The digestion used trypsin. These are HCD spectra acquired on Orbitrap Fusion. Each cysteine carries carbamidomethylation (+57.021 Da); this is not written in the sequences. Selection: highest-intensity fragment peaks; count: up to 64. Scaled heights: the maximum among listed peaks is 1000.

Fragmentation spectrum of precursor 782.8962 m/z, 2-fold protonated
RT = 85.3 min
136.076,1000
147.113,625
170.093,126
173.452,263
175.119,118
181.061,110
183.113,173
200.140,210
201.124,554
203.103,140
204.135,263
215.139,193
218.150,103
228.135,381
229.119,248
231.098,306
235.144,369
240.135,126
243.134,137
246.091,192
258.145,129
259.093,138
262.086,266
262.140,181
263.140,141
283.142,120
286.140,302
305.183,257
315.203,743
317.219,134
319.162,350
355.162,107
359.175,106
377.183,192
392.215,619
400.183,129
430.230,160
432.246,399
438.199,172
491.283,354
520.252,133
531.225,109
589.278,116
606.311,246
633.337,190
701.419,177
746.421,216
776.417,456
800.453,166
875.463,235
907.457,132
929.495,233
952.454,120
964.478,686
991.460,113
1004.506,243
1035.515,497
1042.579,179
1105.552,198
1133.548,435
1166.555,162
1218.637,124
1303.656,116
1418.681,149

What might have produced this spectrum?
  RSFEIIEEELGDK, probability 0.99

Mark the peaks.
147.11 = y1; 262.14 = y2; 319.16 = y3; 432.25 = y4; 520.25 = b4; 633.34 = b5; 746.42 = b6; 875.46 = b7; 1004.51 = b8; 1133.55 = b9; 1303.66 = b11; 1418.68 = b12; 1105.55 = a9
Further peaks fit a co-eluting peptide: GDLNMAGMGLDVSTGK (2+), giving 204.14 = y2; 286.14 = b3; 305.18 = y3; 392.22 = y4; 400.18 = b4; 491.28 = y5; 531.23 = b5; 606.31 = y6; 776.42 = y8; 907.46 = y9; 964.48 = y10; 1035.52 = y11; 1166.56 = y12